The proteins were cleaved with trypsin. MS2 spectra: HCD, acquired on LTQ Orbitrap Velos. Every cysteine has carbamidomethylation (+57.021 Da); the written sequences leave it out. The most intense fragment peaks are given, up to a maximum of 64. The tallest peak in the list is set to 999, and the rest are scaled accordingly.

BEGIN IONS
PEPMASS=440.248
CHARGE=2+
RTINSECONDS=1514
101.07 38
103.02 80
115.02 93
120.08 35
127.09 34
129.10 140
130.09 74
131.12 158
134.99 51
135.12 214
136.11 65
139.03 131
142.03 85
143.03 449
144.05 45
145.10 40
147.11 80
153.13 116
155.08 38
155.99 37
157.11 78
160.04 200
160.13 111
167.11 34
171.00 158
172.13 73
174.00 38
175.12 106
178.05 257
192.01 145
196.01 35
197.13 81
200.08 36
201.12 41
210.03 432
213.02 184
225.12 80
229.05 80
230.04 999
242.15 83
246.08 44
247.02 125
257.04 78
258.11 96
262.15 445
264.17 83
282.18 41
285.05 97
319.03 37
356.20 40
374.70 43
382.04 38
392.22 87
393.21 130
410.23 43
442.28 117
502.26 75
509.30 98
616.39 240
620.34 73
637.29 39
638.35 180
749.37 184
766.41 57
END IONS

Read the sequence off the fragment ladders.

Precursor at m/z 440.248 and 2+, hence neutral mass 878.481 Da.

From the C-terminus, the y series, with water plus one proton (19.018) as its origin:
y1 153.13: +134.11 = K(+6.02)
y2 282.18: +129.05 = E
y3 410.23: +128.05 = Q
y4 509.30: +99.07 = V
y5 638.35: +129.05 = E
y6 766.41: +128.06 = Q
Spacing between the final y ion and MH+: 113.08 = L/I

The spectrum is assigned to IQEVQEK[Label:13C(6)], calculated mass 878.480 Da. The mass differences alone cannot distinguish L from I.

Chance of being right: 99%
Marked peaks:
- 101.07: immonium Q
- 135.12: y1-H2O
- 136.11: y1-NH3
- 153.13: y1
- 225.12: b2-NH3
- 242.15: b2
- 264.17: y2-H2O
- 282.18: y2
- 374.70: y6-H2O++
- 392.22: y3-H2O
- 393.21: y3-NH3
- 410.23: y3
- 509.30: y4
- 620.34: y5-H2O
- 638.35: y5
- 749.37: y6-NH3
- 766.41: y6